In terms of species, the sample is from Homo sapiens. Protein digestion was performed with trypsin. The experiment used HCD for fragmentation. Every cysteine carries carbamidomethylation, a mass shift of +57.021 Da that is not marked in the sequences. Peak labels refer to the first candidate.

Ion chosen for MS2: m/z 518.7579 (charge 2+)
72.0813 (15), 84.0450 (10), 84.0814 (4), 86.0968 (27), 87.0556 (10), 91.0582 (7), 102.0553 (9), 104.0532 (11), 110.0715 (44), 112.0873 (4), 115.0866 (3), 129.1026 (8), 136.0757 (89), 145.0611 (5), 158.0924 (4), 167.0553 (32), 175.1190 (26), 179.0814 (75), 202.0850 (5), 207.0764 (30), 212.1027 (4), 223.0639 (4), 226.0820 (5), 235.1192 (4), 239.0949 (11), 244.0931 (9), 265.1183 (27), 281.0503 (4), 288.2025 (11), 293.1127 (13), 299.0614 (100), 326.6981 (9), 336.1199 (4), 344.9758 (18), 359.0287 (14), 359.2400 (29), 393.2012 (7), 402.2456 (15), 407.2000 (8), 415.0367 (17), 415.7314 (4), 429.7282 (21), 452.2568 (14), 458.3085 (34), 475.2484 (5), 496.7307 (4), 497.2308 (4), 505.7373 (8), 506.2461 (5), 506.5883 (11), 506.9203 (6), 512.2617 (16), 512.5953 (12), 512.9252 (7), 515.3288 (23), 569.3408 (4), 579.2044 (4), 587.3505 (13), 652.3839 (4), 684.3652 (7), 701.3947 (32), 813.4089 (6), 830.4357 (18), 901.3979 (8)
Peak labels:
72.0813: imm V
84.0450: imm E-H2O
86.0968: imm L/I
87.0556: imm N
102.0553: imm E
112.0873: imm R-NH3
136.0757: imm Y
158.0924: y1-NH3
175.1190: y1
179.0814: a1
207.0764: b1
226.0820: internal-EN-H2O
244.0931: internal-EN
288.2025: y2
336.1199: b2
359.2400: y3
458.3085: y4
569.3408: y5-H2O
579.2044: b4
587.3505: y5
684.3652: y6-NH3
701.3947: y6
813.4089: y7-NH3
830.4357: y7
Candidate sequences:
1. [Carbamyl]-YENEVALR, probability 0.99
Chemical formula: C44H69N13O16
Monoisotopic mass: 1035.4985 Da
Error: +2.6 ppm
Share of listed intensity explained: 47%
Protein's organism: Homo sapiens
Order not shown by the fragments: none